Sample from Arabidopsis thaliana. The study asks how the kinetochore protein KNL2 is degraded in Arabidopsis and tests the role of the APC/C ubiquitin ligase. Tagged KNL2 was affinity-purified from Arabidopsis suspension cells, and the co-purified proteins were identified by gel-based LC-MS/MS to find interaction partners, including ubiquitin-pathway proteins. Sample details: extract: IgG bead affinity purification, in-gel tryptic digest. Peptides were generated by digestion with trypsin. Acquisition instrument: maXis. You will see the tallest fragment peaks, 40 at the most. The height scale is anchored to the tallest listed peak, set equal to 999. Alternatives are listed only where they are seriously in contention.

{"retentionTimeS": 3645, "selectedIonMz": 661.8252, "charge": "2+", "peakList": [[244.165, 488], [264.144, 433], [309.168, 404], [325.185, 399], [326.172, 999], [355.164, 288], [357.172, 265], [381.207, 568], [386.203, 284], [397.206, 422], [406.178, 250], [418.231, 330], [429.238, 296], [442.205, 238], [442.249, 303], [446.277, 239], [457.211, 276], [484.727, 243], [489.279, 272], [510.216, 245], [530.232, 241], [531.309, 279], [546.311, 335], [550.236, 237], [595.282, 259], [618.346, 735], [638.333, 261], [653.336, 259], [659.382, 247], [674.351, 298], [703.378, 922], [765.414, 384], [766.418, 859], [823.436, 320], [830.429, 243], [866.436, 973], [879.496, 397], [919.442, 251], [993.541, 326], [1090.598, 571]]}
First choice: [Gln->pyro-Glu]-QTLMYTATWPK
ID confidence: 0.90
PTMs: cyclisation to pyroglutamate on the N-terminus; Theoretical neutral mass: 1321.6377 Da; Bond coverage: 4 of 10; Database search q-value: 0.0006; Measured neutral mass: 1321.636 Da; Order taken from the database: Q1-L3, T6-W9, P10-K11
Peak assignments: 244.17 (y2), 703.38 (y6), 866.44 (y7), 326.17 (b3), 457.21 (b4)